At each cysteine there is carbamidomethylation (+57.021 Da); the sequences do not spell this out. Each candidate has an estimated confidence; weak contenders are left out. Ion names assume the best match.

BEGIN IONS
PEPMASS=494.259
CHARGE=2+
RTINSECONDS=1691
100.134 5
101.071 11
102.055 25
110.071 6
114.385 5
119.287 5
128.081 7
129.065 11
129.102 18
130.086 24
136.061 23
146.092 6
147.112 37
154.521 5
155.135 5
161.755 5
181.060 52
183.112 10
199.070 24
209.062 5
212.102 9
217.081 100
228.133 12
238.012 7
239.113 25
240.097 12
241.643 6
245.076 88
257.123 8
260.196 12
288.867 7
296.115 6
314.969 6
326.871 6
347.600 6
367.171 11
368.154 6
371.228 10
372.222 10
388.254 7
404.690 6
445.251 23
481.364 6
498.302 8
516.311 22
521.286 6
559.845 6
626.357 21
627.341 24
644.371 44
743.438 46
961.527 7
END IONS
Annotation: 147.112: y1 +K; 260.196: y2 +L; 388.254: y3 +Q; 516.311: y4 +Q; 644.371: y5 +Q; 743.438: y6 +V; 372.222: y6++; 245.076: b2 +DE; 129.102: y1-H2O; 130.086: y1-NH3; 371.228: y3-NH3; 498.302: y4-H2O; 627.341: y5-NH3; 217.081: a2; 228.133: internal VQ; 257.123: internal QQ; 101.071: immonium Q; 102.055: immonium E
Call: DEVQQQLK [very high, 99%]
Modified residues: none | Calculated monoisotopic mass: 986.5033 Da | Observed mass: 986.503 Da

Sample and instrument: Sample source (organism): Brugia malayi. Experimental condition: material: whole worms; time: adult female; treatment: PNGase F deglycosylation in 18O water; extract: total tryptic peptides (no enrichment). enzyme=trypsin. Mass spectrometer: Q Exactive. Fragmentation method: HCD.